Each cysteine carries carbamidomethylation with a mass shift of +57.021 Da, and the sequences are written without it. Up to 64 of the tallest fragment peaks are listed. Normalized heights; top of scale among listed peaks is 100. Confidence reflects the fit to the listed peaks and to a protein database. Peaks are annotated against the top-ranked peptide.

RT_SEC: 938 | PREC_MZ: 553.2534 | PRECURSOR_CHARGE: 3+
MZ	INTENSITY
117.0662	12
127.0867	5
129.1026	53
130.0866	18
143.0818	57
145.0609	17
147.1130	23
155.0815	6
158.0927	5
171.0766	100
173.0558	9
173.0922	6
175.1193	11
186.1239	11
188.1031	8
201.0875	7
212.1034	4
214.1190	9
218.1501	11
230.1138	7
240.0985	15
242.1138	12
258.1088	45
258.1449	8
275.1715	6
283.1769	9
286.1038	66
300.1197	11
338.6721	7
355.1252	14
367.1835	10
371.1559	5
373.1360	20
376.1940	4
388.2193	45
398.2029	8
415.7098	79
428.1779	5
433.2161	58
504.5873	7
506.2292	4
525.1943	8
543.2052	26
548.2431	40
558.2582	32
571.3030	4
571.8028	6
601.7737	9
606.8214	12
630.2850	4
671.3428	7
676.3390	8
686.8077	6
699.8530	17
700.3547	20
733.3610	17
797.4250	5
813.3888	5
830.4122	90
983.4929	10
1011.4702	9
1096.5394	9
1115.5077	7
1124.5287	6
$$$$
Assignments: 175.1193 y1, 376.1940 y4, 433.2161 y5, 548.2431 y6, 676.3390 y7, 338.6721 y7 2+, 733.3610 y8, 367.1835 y8 2+, 830.4122 y9, 415.7098 y9 2+, 1115.5077 y12, 558.2582 y12 2+, 601.7737 y13 2+, 630.2850 y14 2+, 686.8077 y15 2+, 173.0558 b2, 158.0927 y1-NH3, 813.3888 y9-NH3, 145.0609 a2, 258.1449 a3, 240.0985 internal P[+15.9949]GS-H2O, 258.1088 internal P[+15.9949]GS, 283.1769 internal PGK, 286.1038 internal P[+15.9949]GD, 371.1559 internal P[+15.9949]GSP[+15.9949], 373.1360 internal SP[+15.9949]GD, 398.2029 internal DPGK, 428.1779 internal P[+15.9949]GSP[+15.9949]G, 543.2052 internal P[+15.9949]GSP[+15.9949]GD
Candidate: DGIP[+15.9949]GSP[+15.9949]GDPGKDGGSGR, probability 0.75; none of these, probability 0.25
Precursor neutral mass: 1656.738 Da

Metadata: The biological material was derived from Mus musculus. The study asks how the tendon lineage factor scleraxis modulates tendon cell activity during growth. Plantaris tendons from wild type and scleraxis mutant mice were collected after 7 and 14 days of mechanical overload (n=4 per group) and analysed by label-free proteomics. Sample details: material: plantaris tendon; genotype: scleraxis mutant; treatment: mechanical overload; time: 14 days overload; extract: 4 M guanidine-HCl soluble fraction. Enzyme: trypsin. Which instrument? Q Exactive.